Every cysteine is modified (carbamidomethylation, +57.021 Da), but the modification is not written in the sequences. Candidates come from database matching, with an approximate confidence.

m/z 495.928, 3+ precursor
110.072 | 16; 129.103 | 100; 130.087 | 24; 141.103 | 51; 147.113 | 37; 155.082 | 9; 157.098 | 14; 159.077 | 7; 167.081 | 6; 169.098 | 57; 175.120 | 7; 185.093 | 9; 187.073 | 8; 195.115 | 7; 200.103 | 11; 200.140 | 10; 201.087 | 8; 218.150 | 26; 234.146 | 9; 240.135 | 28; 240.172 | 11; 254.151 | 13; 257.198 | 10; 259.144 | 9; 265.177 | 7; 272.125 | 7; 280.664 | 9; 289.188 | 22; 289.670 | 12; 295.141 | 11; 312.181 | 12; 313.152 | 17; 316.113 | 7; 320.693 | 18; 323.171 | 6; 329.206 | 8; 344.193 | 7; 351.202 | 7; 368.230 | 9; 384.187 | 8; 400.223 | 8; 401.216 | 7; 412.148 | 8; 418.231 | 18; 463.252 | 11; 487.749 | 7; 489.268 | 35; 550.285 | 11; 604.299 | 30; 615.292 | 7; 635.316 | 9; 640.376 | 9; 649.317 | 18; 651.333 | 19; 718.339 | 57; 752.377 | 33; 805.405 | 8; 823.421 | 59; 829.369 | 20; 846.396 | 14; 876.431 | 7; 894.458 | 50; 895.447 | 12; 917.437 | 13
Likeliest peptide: KKPSQAQNDAEAAK
Match confidence: 0.99
PTMs: none | Calculated monoisotopic mass: 1484.7583 Da | Bond coverage: 10 of 13 | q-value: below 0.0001 | Protein match: Mitochondrial import inner membrane translocase subunit TIM50 (TIM50, Q4I099) | Protein positions: 59-72
What each peak is: 147.113: y1, 218.150: y2, 289.188: y3, 418.231: y4, 489.268: y5, 604.299: y6, 718.339: y7, 846.396: y8, 917.437: y9, 615.292: y12^2, 257.198: b2, 129.103: b2^2, 640.376: b6, 320.693: b6^2, 130.087: y1-NH3, 200.140: y2-H2O, 400.223: y4-H2O, 829.369: y8-NH3, 240.172: b2-NH3, 312.181: b6-NH3^2, 157.098: int. PS-CO, 159.077: int. DA-CO, 167.081: int. PS-H2O, 185.093: int. PS, 187.073: int. DA, 200.103: int. QA, 201.087: int. AE, 272.125: int. AEA, 295.141: int. PSQ-H2O, 313.152: int. PSQ, 316.113: int. DAE, 384.187: int. PSQA

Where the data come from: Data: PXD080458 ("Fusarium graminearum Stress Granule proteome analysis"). Source species: Fusarium graminearum. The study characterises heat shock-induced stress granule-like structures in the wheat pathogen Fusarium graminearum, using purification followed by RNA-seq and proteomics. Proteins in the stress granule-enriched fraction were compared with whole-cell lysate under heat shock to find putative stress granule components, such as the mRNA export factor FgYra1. Sample details: extract: stress granule-enriched fraction. Proteolysis was carried out with trypsin. The measurements were made on Q Exactive.